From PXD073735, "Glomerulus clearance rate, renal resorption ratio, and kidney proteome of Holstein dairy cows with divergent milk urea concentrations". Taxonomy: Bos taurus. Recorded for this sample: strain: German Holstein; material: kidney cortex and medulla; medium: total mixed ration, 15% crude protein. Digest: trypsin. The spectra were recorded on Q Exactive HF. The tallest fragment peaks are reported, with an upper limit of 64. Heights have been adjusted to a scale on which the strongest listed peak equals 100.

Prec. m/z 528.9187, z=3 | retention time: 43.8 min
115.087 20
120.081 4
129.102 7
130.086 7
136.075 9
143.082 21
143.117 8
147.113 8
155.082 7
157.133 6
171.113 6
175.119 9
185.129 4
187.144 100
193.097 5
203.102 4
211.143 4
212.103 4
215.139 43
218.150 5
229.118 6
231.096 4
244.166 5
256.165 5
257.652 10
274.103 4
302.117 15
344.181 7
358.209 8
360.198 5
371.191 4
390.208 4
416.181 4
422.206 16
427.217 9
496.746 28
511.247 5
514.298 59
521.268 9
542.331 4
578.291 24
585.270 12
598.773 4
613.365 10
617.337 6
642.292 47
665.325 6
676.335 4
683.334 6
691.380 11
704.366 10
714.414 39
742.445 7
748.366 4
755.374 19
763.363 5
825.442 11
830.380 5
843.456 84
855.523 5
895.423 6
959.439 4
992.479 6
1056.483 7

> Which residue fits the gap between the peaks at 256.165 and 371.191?
The spacing comes out at 115.026. That corresponds to aspartate (D), residue mass 115.027.

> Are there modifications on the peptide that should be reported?
Yes - oxidation on M9 and oxidation on M14.

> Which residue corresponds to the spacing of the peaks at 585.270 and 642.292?
Gap 57.022: glycine (G), residue mass 57.021.

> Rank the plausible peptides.
AALDGTPGM[+15.9949]IGYGM[+15.9949]AK, 99%

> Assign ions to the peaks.
115.087 is a2, 129.102 is y1-18, 130.086 is y1-17, 136.075 is Imm-Y, 143.082 is b2, 147.113 is y1, 218.150 is y2, 256.165 is b3, 274.103 is int(DGT), 302.117 is int(PGM[+15.9949]), 358.209 is y4-64, 371.191 is b4, 422.206 is y4, 511.247 is b6-18, 521.268 is y5-64, 578.291 is y6-64, 585.270 is y5, 598.773 is y12-18^2, 642.292 is y6, 665.325 is b8-18, 683.334 is b8, 691.380 is y7-64, 755.374 is y7, 830.380 is b9, 959.439 is y9, 992.479 is y10-64, 1056.483 is y10
Probable co-eluting peptide: TLETVPLER/2 at m/z 529.30, with 175.119 is y1, 215.139 is b2, 344.181 is b3, 514.298 is y4, 613.365 is y5, 714.414 is y6, 843.456 is y7